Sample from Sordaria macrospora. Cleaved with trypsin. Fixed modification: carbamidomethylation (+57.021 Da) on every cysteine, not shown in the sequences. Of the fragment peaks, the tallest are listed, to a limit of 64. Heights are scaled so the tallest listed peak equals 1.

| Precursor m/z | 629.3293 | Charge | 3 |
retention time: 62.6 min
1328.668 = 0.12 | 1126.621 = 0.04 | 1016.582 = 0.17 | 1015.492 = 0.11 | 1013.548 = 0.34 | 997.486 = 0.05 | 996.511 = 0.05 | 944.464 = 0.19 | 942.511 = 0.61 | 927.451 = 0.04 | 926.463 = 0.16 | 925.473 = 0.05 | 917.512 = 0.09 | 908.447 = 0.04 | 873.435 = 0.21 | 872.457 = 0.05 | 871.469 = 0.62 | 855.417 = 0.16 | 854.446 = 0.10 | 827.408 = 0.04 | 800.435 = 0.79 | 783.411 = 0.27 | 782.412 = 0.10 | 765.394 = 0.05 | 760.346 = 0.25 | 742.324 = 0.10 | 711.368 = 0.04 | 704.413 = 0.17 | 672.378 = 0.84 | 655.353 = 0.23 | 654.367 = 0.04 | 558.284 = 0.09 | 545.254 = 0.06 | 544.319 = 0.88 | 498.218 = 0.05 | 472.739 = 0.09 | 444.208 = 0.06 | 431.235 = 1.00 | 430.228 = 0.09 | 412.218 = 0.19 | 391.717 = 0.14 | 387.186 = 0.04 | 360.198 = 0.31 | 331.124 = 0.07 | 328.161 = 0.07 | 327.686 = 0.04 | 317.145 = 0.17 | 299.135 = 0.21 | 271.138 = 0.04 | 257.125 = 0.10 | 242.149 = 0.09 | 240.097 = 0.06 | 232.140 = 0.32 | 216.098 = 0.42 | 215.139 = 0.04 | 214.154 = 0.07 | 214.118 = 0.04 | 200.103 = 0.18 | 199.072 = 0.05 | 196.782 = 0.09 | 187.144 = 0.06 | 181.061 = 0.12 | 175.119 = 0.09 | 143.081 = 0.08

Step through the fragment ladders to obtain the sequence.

Taking the precursor at m/z 629.3293 with its charge of 3+, we get a neutral mass of 1884.966 Da.

y series, C-terminal residue first, counted from water plus a proton (19.018):
y1 175.119: +156.101 = R
y2 232.140: +57.021 = G
y3 360.198: +128.058 = Q
y4 431.235: +71.037 = A
y5 544.319: +113.084 = L/I
y6 672.378: +128.059 = Q
y7 800.435: +128.057 = Q
y8 871.469: +71.034 = A
y9 942.511: +71.042 = A
y10 1013.548: +71.037 = A
y11 1126.621: +113.073 = L/I
Remainder from the last y ion to MH+: 759.35 = a gap (residues unknown)

b-ion series, N-terminus onward, starting at 1.007 (a proton):
b2 216.098: +215.091 = perhaps N + T, or Q + S (order unknown)
b3 317.145: +101.047 = T
b4 430.228: +113.083 = L/I
b5 558.284: +128.056 = Q
b7 760.346: +202.062 = perhaps A + M, or D + S (order unknown)
b8 873.435: +113.089 = L/I
b9 944.464: +71.029 = A
b10 1015.492: +71.028 = A

Reading, N- to C-terminus: [215.091]TLQ[202.062]LAAAQQLAQGR (unresolved stretches are given as masses). Any L could be I.

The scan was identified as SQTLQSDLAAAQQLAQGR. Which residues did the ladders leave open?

215.091 = SQ (calculated 215.091)
202.062 = SD (calculated 202.059)
Peptide mass: 1884.965 Da (calculated).

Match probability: 0.99
Fragment annotation:
431.235: y4
544.319: y5
672.378: y6
800.435: y7
871.469: y8
942.511: y9
216.098: b2
1013.548: y10
232.140: y2
360.198: y3
783.411: y7-NH3
760.346: b7
655.353: y6-NH3
299.135: b3-H2O
873.435: b8
944.464: b9
412.218: b4-H2O
200.103: AQ internal
317.145: b3
926.463: b9-H2O
855.417: b8-H2O
1015.492: b10
854.446: y8-NH3
257.125: QQ internal
430.228: b4
175.119: y1
242.149: LQ internal
558.284: b5
143.081: AA internal
331.124: QSD internal
214.154: LQ-CO internal
328.161: AQQ internal
187.144: TL-CO internal
444.208: LQSD internal
199.072: b2-NH3
996.511: y10-NH3
925.473: y9-NH3
997.486: b10-H2O
215.139: TL internal
1126.621: y11
271.138: AAQ internal
387.186: SDLA internal
214.118: AAA internal